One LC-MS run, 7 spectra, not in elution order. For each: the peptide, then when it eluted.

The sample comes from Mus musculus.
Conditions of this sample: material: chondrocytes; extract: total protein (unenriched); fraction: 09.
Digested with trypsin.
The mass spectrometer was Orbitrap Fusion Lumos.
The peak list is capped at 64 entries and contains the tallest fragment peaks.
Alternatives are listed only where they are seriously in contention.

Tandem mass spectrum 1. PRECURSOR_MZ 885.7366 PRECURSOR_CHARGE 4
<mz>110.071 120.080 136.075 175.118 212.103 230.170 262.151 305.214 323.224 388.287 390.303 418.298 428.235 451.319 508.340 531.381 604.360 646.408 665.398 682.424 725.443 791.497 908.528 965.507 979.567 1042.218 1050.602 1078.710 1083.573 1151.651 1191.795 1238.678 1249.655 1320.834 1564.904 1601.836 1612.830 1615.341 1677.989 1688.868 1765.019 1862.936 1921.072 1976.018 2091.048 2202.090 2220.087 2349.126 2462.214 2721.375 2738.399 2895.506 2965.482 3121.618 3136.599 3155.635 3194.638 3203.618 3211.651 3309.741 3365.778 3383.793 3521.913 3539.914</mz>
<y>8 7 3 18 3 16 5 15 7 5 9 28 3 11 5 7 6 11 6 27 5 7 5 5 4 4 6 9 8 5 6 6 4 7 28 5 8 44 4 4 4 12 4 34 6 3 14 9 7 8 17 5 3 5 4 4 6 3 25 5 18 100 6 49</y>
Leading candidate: [TMTpro]-IIDK[TMTpro]LEEDISSSMTNSTAASRPPVTLR, 99%
Peaks accounted for:
m/z 175.118: y1
m/z 305.214: intact tag
m/z 390.303: a1
m/z 418.298: b1
m/z 531.381: b2
m/z 646.408: b3
m/z 665.398: y6-NH3
m/z 682.424: y6
m/z 725.443: b7++
m/z 908.528: y8-NH3
m/z 965.507: y24+++
m/z 979.567: y9-NH3
m/z 1050.602: y10-NH3
m/z 1078.710: b4
m/z 1151.651: y11-NH3
m/z 1191.795: b5
m/z 1238.678: y12-NH3
m/z 1320.834: b6
m/z 1564.904: b8
m/z 1601.836: y15
m/z 1677.989: b9
m/z 1688.868: y16
m/z 1765.019: b10
m/z 1862.936: y18
m/z 1921.072: b12-H2O
m/z 1976.018: y19
m/z 2091.048: y20
m/z 2202.090: y21-H2O
m/z 2220.087: y21
m/z 2349.126: y22
m/z 2462.214: y23
m/z 3365.778: b26
m/z 3539.914: prec
tR = 117.5 min

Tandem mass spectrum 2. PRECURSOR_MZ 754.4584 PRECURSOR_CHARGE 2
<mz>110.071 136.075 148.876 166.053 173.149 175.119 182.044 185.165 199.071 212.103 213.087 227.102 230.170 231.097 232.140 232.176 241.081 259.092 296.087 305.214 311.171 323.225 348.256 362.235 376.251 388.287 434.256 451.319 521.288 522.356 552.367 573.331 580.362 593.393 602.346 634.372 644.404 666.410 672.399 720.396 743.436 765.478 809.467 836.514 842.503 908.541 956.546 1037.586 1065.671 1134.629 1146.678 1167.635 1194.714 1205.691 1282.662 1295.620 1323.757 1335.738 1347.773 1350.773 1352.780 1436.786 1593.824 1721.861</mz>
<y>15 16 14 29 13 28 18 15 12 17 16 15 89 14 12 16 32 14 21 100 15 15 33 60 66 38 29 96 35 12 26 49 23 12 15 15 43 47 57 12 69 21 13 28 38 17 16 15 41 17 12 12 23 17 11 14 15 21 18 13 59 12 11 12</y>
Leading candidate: [TMTpro]-GPNVAVNTK[TMTpro], 99%
Peaks accounted for:
m/z 305.214: intact tag
m/z 311.171: int PNV
m/z 362.235: b1
m/z 451.319: y1
m/z 552.367: y2
m/z 573.331: b3
m/z 644.404: a4
m/z 666.410: y3
m/z 672.399: b4
m/z 743.436: b5
m/z 765.478: y4
m/z 836.514: y5
m/z 842.503: b6
m/z 956.546: b7
m/z 1146.678: y8
tR = 54.1 min

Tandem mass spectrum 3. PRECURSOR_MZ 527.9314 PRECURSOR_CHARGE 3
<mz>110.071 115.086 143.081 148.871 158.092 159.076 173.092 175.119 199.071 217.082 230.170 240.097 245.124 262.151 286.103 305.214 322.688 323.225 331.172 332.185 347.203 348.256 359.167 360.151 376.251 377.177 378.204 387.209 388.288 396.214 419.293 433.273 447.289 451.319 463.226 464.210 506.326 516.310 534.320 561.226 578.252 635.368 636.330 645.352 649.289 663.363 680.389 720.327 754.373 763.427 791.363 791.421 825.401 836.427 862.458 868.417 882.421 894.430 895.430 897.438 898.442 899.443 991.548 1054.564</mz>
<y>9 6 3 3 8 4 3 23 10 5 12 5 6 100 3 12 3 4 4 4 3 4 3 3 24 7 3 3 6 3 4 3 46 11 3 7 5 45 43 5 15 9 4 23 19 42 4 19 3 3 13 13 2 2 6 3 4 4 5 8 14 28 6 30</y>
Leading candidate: [TMTpro]-AASEQAAANSN[Deamidated]SR, 99%
Peaks accounted for:
m/z 115.086: int AA-CO
m/z 143.081: int AA
m/z 158.092: y1-NH3
m/z 159.076: int AS
m/z 175.119: y1
m/z 199.071: int SE-H2O
m/z 217.082: int SE
m/z 245.124: y2-NH3
m/z 262.151: y2
m/z 305.214: intact tag
m/z 348.256: a1
m/z 359.167: y3-H2O
m/z 360.151: y3-NH3
m/z 376.251: b1
m/z 377.177: y3
m/z 419.293: a2
m/z 447.289: b2
m/z 464.210: y4
m/z 506.326: a3
m/z 516.310: b3-H2O
m/z 534.320: b3
m/z 561.226: y5-NH3
m/z 578.252: y5
m/z 635.368: a4
m/z 645.352: b4-H2O
m/z 649.289: y6
m/z 663.363: b4
m/z 720.327: y7
m/z 763.427: a5
m/z 791.363: y8
m/z 791.421: b5
m/z 862.458: b6
tR = 22.3 min

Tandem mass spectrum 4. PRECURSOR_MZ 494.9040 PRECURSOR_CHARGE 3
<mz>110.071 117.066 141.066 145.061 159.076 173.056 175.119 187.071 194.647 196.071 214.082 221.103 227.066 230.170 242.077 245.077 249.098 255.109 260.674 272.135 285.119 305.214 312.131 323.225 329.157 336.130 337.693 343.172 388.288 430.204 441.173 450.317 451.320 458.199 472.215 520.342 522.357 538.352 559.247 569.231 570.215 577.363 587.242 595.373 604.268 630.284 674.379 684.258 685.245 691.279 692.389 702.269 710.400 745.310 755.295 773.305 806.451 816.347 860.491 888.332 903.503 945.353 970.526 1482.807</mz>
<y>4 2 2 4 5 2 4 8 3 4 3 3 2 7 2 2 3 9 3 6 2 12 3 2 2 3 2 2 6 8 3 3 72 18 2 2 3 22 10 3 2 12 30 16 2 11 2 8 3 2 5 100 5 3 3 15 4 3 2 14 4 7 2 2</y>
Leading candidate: DRGEEDADGSK[TMTpro], 99%
Peaks accounted for:
m/z 117.066: int GS-CO
m/z 145.061: int GS
m/z 159.076: int GE-CO
m/z 173.056: int DG
m/z 187.071: int GE
m/z 227.066: int ED-H2O
m/z 245.077: int ED
m/z 255.109: b2-NH3
m/z 260.674: y2-H2O++
m/z 272.135: b2
m/z 285.119: b5-H2O++
m/z 305.214: intact tag
m/z 312.131: b3-NH3
m/z 329.157: b3
m/z 343.172: int RGE
m/z 430.204: a4
m/z 441.173: b4-NH3
m/z 451.320: y1
m/z 458.199: b4
m/z 472.215: int RGEE
m/z 520.342: y2-H2O
m/z 538.352: y2
m/z 559.247: a5
m/z 569.231: b5-H2O
m/z 570.215: b5-NH3
m/z 577.363: y3-H2O
m/z 587.242: b5
m/z 595.373: y3
m/z 684.258: b6-H2O
m/z 685.245: b6-NH3
m/z 692.389: y4-H2O
m/z 702.269: b6
m/z 710.400: y4
m/z 745.310: a7
m/z 755.295: b7-H2O
m/z 773.305: b7
m/z 888.332: b8
m/z 945.353: b9
tR = 18.3 min

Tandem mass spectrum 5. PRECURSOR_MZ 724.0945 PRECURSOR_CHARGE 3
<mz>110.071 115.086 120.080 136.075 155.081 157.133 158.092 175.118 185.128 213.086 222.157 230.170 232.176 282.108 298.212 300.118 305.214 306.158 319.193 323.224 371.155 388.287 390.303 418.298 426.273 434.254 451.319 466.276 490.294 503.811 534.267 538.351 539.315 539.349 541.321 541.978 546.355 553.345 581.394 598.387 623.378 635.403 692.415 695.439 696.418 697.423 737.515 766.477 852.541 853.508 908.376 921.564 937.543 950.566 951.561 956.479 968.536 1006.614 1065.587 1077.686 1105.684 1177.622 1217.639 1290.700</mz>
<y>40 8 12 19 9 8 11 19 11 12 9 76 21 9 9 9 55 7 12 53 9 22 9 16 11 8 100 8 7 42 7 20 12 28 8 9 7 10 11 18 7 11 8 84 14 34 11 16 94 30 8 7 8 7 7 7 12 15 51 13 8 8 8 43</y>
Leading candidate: [TMTpro]-K[TMTpro]DPGVPN[Deamidated]SAPFK[TMTpro], 99%
Peaks accounted for:
m/z 120.080: Imm-F
m/z 282.108: int PN[Deamidated]S-H2O
m/z 300.118: int PN[Deamidated]S
m/z 305.214: intact tag
m/z 371.155: int PN[Deamidated]SA
m/z 451.319: y1
m/z 503.811: b4++
m/z 553.345: b5++
m/z 598.387: y2
m/z 695.439: y3
m/z 737.515: b1
m/z 766.477: y4
m/z 852.541: b2
m/z 853.508: y5
m/z 968.536: y6
m/z 1006.614: b4
m/z 1065.587: y7
m/z 1077.686: a5
m/z 1105.684: b5
tR = 70.0 min

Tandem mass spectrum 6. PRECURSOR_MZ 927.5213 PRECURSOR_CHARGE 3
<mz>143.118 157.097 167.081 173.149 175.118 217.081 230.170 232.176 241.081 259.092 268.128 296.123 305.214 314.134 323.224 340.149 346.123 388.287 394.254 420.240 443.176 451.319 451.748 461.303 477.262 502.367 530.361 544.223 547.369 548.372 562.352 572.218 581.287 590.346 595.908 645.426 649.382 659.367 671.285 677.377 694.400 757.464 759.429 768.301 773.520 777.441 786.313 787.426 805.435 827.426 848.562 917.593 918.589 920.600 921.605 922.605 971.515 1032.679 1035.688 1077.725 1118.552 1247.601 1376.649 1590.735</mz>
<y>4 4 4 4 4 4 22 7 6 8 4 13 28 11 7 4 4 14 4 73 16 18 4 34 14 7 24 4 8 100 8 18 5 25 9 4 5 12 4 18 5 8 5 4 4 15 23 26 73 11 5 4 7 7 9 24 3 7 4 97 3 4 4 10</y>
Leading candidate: [TMTpro]-N[Deamidated]GLSQPSEEEVDIPK[TMTpro]PK[TMTpro], 99%
Peaks accounted for:
m/z 217.081: int SE
m/z 241.081: int EE-H2O
m/z 259.092: int EE
m/z 296.123: int PSE-H2O
m/z 305.214: intact tag
m/z 314.134: int PSE
m/z 346.123: int SEE
m/z 420.240: b1
m/z 443.176: int PSEE
m/z 451.319: y1
m/z 477.262: b2
m/z 530.361: y2-H2O
m/z 548.372: y2
m/z 562.352: a3
m/z 572.218: int PSEEE
m/z 590.346: b3
m/z 595.908: y5++
m/z 649.382: a4
m/z 659.367: b4-H2O
m/z 671.285: int PSEEEV
m/z 677.377: b4
m/z 777.441: a5
m/z 787.426: b5-H2O
m/z 805.435: b5
m/z 971.515: b7-H2O
m/z 1077.725: y4
m/z 1118.552: b8
m/z 1247.601: b9
m/z 1376.649: b10
m/z 1590.735: b12
tR = 78.0 min

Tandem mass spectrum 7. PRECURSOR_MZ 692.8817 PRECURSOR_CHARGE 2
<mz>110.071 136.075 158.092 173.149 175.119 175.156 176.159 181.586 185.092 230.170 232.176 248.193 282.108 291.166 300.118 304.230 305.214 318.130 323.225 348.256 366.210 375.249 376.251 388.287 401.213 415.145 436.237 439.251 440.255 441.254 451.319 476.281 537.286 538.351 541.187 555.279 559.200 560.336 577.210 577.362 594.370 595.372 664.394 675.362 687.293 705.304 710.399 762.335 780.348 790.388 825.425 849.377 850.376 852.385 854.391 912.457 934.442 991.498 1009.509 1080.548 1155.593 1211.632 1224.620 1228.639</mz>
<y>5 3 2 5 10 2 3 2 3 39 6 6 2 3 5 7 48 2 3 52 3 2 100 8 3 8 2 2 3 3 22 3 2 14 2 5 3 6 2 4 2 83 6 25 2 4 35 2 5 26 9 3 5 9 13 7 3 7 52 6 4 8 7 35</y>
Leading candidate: [TMTpro]-APSDN[Deamidated]GSK[TMTpro], 99%
Peaks accounted for:
m/z 185.092: int PS
m/z 282.108: int PSD-H2O
m/z 300.118: int PSD
m/z 305.214: intact tag
m/z 348.256: a1
m/z 376.251: b1
m/z 415.145: int PSDN[Deamidated]
m/z 451.319: y1
m/z 538.351: y2
m/z 559.200: int PSDN[Deamidated]GS
m/z 560.336: b3
m/z 577.362: y3-H2O
m/z 595.372: y3
m/z 675.362: b4
m/z 710.399: y4
m/z 790.388: b5
m/z 825.425: y5
m/z 912.457: y6
m/z 934.442: b7
m/z 991.498: y7-H2O
m/z 1009.509: y7
tR = 36.0 min